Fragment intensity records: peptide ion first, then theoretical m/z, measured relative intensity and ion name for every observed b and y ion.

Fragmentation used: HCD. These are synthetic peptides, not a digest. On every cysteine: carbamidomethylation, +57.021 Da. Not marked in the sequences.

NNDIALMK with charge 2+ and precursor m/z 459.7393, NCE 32
147.113 42 y(1)
229.093 18 b(2)
278.153 66 y(2)
344.120 12 b(3)
391.237 37 y(3)
457.204 2 b(4)
462.274 100 y(4)
528.241 2 b(5)
575.359 47 y(5)
690.385 44 y(6)
804.428 15 y(7)

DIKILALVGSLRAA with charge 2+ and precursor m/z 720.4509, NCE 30
229.118 10 b(2)
317.193 4 y(3)
357.213 20 b(3)
430.277 4 y(4)
470.297 62 b(4)
517.309 11 y(5)
574.331 56 y(6)
583.381 22 b(5)
606.395 41 y(12)^2+
640.408 13 b(12)^2+
654.419 12 b(6)
662.937 10 y(13)^2+
673.399 46 y(7)
675.927 3 b(13)^2+
767.503 10 b(7)
786.483 51 y(8)
857.520 79 y(9)
866.571 8 b(8)
923.592 3 b(9)
970.604 100 y(10)
1083.688 48 y(11)
1211.783 7 y(12)

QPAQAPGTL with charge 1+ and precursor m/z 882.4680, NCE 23
297.156 4 b(3)
387.224 100 y(4)
425.214 11 b(4)
458.261 24 y(5)
496.251 79 b(5)
586.320 7 y(6)
593.304 1 b(6)
650.326 2 b(7)
657.357 6 y(7)
751.373 10 b(8)
754.409 4 y(8)

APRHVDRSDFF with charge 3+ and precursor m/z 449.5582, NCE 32
166.086 27 y(1)
231.632 2 b(4)^2+
313.155 1 y(2)
325.198 2 b(3)
416.730 1 b(7)^2+
462.257 6 b(4)
517.760 100 b(9)^2+
589.789 2 y(9)^2+
591.294 13 b(10)^2+
638.315 11 y(10)^2+
671.315 2 y(5)
676.353 2 b(6)
786.342 5 y(6)
885.410 3 y(7)